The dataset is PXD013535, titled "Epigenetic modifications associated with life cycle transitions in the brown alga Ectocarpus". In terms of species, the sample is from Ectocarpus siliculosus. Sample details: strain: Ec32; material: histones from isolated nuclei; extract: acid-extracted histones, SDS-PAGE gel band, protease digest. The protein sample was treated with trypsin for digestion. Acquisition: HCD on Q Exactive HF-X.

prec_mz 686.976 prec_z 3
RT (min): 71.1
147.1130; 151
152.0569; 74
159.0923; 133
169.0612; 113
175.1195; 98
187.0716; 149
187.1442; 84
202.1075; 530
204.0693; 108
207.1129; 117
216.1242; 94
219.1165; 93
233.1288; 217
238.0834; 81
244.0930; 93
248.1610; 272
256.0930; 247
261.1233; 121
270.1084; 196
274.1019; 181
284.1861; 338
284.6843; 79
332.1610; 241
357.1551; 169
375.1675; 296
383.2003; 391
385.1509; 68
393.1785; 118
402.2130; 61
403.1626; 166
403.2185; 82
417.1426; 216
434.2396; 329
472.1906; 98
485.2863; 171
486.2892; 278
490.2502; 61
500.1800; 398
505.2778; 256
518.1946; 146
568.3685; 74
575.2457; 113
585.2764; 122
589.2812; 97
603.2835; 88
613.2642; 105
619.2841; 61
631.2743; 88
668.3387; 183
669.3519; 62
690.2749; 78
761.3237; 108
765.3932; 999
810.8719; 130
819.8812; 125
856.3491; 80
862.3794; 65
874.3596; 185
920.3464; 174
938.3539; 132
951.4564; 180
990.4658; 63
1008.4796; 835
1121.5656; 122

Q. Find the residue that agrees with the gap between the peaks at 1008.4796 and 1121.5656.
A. The observed gap, 113.0860, agrees with the residue mass of leucine or isoleucine (L/I), 113.0841.

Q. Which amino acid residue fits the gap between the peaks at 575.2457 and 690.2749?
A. Gap of 115.0292 observed, consistent with residue mass 115.0269 for aspartate (D).

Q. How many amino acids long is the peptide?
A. 19 residues long.

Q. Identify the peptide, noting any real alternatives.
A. EGSFPGDM[+15.9949]TLGGEPYAWTK (99%)

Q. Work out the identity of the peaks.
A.
147.1130	y1
159.0923	imm W
169.0612	b2-H2O
187.0716	b2
233.1288	int(PY-CO)
244.0930	int(GGE)
248.1610	y2
256.0930	b3-H2O
261.1233	int(PY)
270.1084	int(PGD)
274.1019	b3
332.1610	int(SFP)
383.2003	y6++
403.1626	b4-H2O
417.1426	int(PGDM[+15.9949])
434.2396	y3
505.2778	y4
518.1946	int(PGDM[+15.9949]T)
575.2457	b6
619.2841	int(PYAWT)
631.2743	int(PGDM[+15.9949]TL)
668.3387	y5
690.2749	b7
765.3932	y6
810.8719	y15-H2O++
819.8812	y15++
874.3596	b9-CH4SO
920.3464	b9-H2O
938.3539	b9
951.4564	y8
990.4658	y9-H2O
1008.4796	y9
1121.5656	y10